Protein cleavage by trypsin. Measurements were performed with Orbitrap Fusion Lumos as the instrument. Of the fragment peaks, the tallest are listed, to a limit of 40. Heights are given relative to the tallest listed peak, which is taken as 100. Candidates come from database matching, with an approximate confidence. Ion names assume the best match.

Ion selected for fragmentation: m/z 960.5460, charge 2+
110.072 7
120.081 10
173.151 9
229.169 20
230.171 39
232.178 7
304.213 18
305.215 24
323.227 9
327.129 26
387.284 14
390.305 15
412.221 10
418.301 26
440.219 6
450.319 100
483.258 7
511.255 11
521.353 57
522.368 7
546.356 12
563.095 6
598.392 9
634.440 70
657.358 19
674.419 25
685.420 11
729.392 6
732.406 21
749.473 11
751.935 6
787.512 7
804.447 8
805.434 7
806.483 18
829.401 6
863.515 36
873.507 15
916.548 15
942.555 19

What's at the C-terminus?
The residue is lysine (K).

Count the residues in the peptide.
Residue count: 11.

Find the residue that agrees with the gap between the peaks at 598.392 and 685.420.
Between the peaks lies a gap of 87.028, matching serine (S), for which the residue mass is 87.032.

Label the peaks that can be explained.
y2 +FK(+304.21) = 598.392; y3 +S = 685.420; y5 +ST = 873.507; b1 +(+304.21)-I = 418.301; b2 +Q = 546.356; b3 +Q = 674.419; b5 +IE = 916.548; a1 = 390.305; immonium F = 120.081; whole tag = 305.215

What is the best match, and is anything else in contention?
(+304.21)-IQQIEMSTSFK(+304.21) (prob. 99%)

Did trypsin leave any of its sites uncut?
Missed cleavages: none.

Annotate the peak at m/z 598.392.
For m/z 598.392, the assignment is y2: the last 2 residues (FK), charge 1+.

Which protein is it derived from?
Membrane-bound glycerophospholipid O-acyltransferase 2 (Mboat2, Q8R3I2), residues 324 to 334.